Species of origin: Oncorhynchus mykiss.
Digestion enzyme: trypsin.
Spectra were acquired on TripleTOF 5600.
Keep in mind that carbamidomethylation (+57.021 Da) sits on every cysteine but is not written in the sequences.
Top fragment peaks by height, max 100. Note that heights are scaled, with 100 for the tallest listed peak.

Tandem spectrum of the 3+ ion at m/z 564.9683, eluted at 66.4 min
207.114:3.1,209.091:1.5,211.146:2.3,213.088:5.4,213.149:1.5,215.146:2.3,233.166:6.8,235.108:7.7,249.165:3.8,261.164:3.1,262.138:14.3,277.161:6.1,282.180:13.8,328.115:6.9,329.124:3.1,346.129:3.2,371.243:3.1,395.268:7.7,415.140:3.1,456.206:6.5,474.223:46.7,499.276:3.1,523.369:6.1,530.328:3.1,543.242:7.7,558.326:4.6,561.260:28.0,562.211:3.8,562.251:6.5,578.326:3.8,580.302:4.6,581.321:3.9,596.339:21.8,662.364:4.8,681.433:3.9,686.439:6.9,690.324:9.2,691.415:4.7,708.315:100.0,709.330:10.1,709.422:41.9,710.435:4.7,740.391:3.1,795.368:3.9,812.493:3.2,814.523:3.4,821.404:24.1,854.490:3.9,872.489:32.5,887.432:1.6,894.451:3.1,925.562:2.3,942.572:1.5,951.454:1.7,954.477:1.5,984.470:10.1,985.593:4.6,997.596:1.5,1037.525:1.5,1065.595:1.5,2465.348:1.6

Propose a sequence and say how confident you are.
GEKPLALYIFSPDDK
Est. probability: 99%
Other possibilities: none found

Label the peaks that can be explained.
- internal FS-CO, 207.114
- internal PL, 211.146
- internal PD, 213.088
- internal FS, 235.108
- y2+, 262.138
- internal PLA, 282.180
- internal PDD, 328.115
- internal PLAL, 395.268
- y4-H2O+, 456.206
- y4+, 474.223
- y5-H2O+, 543.242
- internal PLALY, 558.326
- y5+, 561.260
- b6-H2O+, 578.326
- b6+, 596.339
- a7+, 681.433
- b7-H2O+, 691.415
- y6+, 708.315
- b7+, 709.422
- y7+, 821.404
- b8-H2O+, 854.490
- b8+, 872.489
- y8+, 984.470

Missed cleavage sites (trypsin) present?
Count: 0.

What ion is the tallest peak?
The annotation at m/z 708.315 is y6+, which stands for the last 6 residues (FSPDDK), charge 1+.

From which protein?
Aldehyde dehydrogenase (A0A8C7PB84), residues 358 to 372 (other genes whose proteins hold it: 7).

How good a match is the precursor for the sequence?
The calculated m/z equals 564.9663; accordingly, the error equals +3.6 ppm.